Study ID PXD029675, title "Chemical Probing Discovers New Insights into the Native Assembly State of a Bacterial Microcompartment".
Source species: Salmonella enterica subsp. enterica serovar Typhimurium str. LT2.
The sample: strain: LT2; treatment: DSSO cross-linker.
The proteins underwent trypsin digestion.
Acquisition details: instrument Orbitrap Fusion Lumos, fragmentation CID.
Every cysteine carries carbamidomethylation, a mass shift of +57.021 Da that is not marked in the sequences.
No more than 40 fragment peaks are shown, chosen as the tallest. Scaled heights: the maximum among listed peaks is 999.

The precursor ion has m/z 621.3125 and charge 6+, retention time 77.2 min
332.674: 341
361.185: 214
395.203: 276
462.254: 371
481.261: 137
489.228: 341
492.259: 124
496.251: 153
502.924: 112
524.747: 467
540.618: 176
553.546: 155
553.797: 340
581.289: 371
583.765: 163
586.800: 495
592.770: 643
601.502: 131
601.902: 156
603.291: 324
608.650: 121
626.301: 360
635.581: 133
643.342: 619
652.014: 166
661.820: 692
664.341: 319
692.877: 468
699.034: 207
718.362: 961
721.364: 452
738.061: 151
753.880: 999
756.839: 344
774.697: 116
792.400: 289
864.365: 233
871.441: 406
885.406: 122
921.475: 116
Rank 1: LTGDYLHTSAIIVGDGQVLSAVNDVNDYAGPATGYR - 90%
Elemental formula: C163H252N44O56 | Error: +2.4 ppm | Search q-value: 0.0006 | Precursor neutral mass: 3721.831 Da | Residues the ladder does not order: L1-I11, G14-Q17, V18-L19, S20-V22, N23-V25, N26-Y28, P31-A32, G34-R36
Peak identities: y6^2+ at 332.674, y7^2+ at 361.185, y3 at 395.203, y4 at 496.251, y11-H2O^2+ at 583.765, b11^2+ at 586.800, y11^2+ at 592.770, b12^2+ at 643.342, y6 at 664.341, b13^2+ at 692.877, y7 at 721.364, y14^2+ at 756.839, y8 at 792.400, b17^2+ at 871.441, y17^2+ at 885.406